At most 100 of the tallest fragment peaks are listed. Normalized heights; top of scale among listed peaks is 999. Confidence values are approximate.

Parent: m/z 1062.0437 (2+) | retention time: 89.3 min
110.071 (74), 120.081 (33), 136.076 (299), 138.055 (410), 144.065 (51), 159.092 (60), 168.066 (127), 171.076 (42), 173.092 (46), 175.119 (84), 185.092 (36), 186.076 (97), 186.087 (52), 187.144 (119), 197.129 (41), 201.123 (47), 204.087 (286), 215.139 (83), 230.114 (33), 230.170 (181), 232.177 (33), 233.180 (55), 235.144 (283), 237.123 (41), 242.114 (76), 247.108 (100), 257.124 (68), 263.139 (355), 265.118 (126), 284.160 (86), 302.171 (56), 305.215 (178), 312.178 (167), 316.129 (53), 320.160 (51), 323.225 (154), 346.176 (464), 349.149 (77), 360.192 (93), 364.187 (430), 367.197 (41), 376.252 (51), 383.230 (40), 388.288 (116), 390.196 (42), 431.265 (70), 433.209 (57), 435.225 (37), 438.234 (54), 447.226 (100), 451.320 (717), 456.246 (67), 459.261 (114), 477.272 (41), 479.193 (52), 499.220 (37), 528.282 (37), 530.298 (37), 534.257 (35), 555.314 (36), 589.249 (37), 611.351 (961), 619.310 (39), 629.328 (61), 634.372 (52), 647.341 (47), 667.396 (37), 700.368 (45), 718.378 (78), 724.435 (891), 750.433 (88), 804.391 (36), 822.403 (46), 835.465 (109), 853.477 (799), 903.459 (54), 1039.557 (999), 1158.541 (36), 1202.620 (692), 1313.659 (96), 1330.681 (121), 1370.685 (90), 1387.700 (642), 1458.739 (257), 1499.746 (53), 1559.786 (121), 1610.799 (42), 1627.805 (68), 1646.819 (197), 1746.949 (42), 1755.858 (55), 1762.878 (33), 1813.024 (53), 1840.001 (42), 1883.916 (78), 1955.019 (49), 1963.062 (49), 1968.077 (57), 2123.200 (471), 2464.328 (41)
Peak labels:
m/z 451.32: y1 +K[TMTpro]
m/z 611.35: y2 +C[Carbamidomethyl]
m/z 724.44: y3 +L
m/z 853.48: y4 +E
m/z 1039.56: y5 +W
m/z 1202.62: y6 +Y
m/z 1330.68: y7 +Q
m/z 1387.70: y8 +G
m/z 1458.74: y9 +A
m/z 1559.79: y10 +T
m/z 1646.82: y11 +S
m/z 263.14: b2 +VY
m/z 364.19: b3 +T
m/z 477.27: b4 +L
m/z 835.47: y4-H2O
m/z 1313.66: y7-NH3
m/z 1370.69: y8-NH3
m/z 346.18: b3-H2O
m/z 459.26: b4-H2O
m/z 647.34: b6-H2O
m/z 718.38: b7-H2O
m/z 903.46: b9-H2O
m/z 235.14: a2
m/z 173.09: int TA
m/z 186.09: int GQ
m/z 187.14: int TL-CO
m/z 197.13: int TL-H2O
m/z 201.12: int LS
m/z 215.14: int TL
m/z 230.11: int TAG
m/z 237.12: int YT-CO
m/z 247.11: int YT-H2O
m/z 257.12: int AGQ
m/z 265.12: int YT
m/z 284.16: int TLS-H2O
m/z 302.17: int TLS
m/z 316.13: int WE
m/z 349.15: int GQY
m/z 479.19: int YWE
m/z 136.08: imm. Y
m/z 159.09: imm. W
m/z 305.22: tag ion
Proposed sequence: VYTLSTAGQYWELC[Carbamidomethyl]K[TMTpro]
Confidence: very high
Close rivals: n/a
Mods: carbamidomethylation on C14 and a TMTpro tag on K15
Chemical formula: C91[13C]7H148N20[15N]2O28S
Precursor error: -0.1 ppm
Backbone bonds with an ion: 13 of 14
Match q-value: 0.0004
Protein: Tectonin beta-propeller repeat-containing protein 1 (Tecpr1, Q3ZBA0)
Species: Rattus norvegicus
Residues the ladder does not order: V1-Y2

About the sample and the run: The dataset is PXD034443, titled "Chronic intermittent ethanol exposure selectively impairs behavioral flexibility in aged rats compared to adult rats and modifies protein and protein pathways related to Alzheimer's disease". The analysed material came from Rattus norvegicus. Recorded for this sample: material: hippocampus; time: young adult (8 weeks old at start); tmt mix: ethanol gavage and water gavage rats; fraction: 4. Proteolysis was carried out with trypsin. The instrument used was Q Exactive HF.